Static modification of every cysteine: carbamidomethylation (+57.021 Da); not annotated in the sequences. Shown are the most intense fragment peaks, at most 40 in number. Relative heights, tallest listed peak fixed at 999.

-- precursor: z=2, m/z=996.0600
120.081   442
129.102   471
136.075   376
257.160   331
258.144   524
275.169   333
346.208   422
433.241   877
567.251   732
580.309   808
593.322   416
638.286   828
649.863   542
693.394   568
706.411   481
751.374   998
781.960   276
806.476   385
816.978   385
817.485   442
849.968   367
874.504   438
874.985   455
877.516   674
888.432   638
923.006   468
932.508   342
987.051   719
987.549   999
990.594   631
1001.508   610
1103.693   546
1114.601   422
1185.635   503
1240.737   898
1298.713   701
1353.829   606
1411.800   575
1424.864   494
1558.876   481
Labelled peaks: {"F immonium": 120.081, "y1-H2O": 129.102, "y2-H2O": 257.160, "y2-NH3": 258.144, "y2": 275.169, "y3": 346.208, "y4": 433.241, "b5": 567.251, "y5": 580.309, "b11++": 593.322, "b6": 638.286, "b12++": 649.863, "y6": 693.394, "b13++": 706.411, "b7": 751.374, "y7": 806.476, "y15++": 816.978, "y15++ isotope": 817.485, "b16-H2O++": 849.968, "y16++": 874.504, "y8": 877.516, "b8": 888.432, "b17++": 923.006, "p-H2O++": 987.051, "p-NH3++": 987.549, "y9": 990.594, "b9": 1001.508, "y10": 1103.693, "b10": 1114.601, "b11": 1185.635, "y11": 1240.737, "b12": 1298.713, "y12": 1353.829, "b13": 1411.800, "y13": 1424.864, "b14": 1558.876}
Best hit: KDDAHALHLLALLFSAQK (0.99)
PTMs: none; Monoisotopic mass: 1990.1000 Da; Observed mass: 1990.105 Da

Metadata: The sample comes from Homo sapiens. Digestion protease: trypsin. Precursor fragmentation: HCD.